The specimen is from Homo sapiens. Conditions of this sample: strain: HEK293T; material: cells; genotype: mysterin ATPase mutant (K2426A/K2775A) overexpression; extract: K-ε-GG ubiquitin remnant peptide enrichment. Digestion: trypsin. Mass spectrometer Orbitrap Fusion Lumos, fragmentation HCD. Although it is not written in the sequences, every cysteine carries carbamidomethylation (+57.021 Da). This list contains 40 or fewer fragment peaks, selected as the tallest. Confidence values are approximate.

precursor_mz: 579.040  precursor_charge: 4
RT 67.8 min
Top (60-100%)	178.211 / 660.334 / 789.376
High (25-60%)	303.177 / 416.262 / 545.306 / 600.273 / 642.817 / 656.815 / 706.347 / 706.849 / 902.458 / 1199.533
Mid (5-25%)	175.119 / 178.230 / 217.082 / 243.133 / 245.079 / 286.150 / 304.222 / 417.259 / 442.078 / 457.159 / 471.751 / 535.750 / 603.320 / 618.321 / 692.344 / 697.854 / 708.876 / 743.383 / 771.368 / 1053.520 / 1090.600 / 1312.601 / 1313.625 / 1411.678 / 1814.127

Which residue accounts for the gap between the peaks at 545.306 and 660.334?
Taking the difference yields 115.028, in agreement with aspartate (D), residue mass 115.027.

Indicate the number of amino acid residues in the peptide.
It contains 18 residues.

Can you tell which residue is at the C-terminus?
R = arginine.

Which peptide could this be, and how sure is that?
SK(gg)YIHPDDELVLEDELQR, probability 0.99

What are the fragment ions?
y1+ 175.119
y2+ 303.177
y3+ 416.262
y4+ 545.306
y5+ 660.334
y6+ 789.376
y7+ 902.458
b5+ 743.383
b8++ 535.750
b9+ 1199.533
b9++ 600.273
b10++ 656.815
b11+ 1411.678
b11++ 706.347
y2-NH3+ 286.150
y6-H2O+ 771.368
internal DE-CO 217.082
internal EL 243.133
internal DE 245.079
internal PDDE 457.159
b11++ iso1 706.849

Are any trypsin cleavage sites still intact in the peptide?
Count: 0.

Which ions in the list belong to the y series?
y1, y2, y3, y4, y5, y6 and y7.